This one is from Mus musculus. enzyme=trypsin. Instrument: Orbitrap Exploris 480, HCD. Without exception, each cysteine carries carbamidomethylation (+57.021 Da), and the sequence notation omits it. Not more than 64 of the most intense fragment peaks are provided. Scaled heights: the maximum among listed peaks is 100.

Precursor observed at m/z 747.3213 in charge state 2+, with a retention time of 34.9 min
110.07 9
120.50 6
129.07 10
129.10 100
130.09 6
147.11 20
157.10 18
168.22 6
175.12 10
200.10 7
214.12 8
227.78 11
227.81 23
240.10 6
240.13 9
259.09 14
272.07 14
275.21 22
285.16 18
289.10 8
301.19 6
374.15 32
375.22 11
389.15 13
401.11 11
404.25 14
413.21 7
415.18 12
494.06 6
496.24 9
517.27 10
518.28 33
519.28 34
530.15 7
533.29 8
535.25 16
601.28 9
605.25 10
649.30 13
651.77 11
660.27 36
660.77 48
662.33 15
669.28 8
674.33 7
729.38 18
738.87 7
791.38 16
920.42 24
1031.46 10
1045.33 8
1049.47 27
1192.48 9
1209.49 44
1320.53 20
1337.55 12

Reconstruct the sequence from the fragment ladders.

With m/z 747.3213 and charge 2+, the precursor has a neutral mass of 1492.628 Da.

For the y series, read from the C-terminus and start from water plus a proton (19.018):
y1 147.11: +128.09 = K
y2 275.21: +128.10 = K
y3 404.25: +129.04 = E
y4 533.29: +129.04 = E
y5 662.33: +129.04 = E
y6 791.38: +129.05 = E
y7 920.42: +129.04 = E
y8 1049.47: +129.05 = E
y9 1209.49: +160.02 = C(+57.02)
y10 1337.55: +128.06 = Q
MH+ exceeds the last y ion by 156.09, corresponding to a gap that fits R, or G + V (order open)

Beginning at a proton (1.007), read the b ions from the N-terminus:
b ion 157.10: +156.09 = a gap that fits R, or G + V (order open)
b ion 285.16: +128.06 = Q

Partial sequence: <gap 156.09>QCEEEEEEKK.

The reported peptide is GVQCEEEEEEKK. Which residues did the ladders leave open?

Gap 156.09 -> GV (156.090)
The peptide's calculated mass is 1492.635 Da.

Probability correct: 0.99
Peak identities: y1 (147.11) | y2 (275.21) | y3 (404.25) | y4 (533.29) | y5 (662.33) | y6 (791.38) | y7 (920.42) | y8 (1049.47) | y9 (1209.49) | y9²⁺ (605.25) | y10 (1337.55) | y10²⁺ (669.28) | b2 (157.10) | b3 (285.16) | y1-NH3 (130.09) | y8-H2O (1031.46) | y9-NH3 (1192.48) | y10-NH3 (1320.53) | y10-H2O²⁺ (660.27) | y10-NH3²⁺ (660.77) | a2 (129.10) | int(EE) (259.09) | int(QC) (289.10)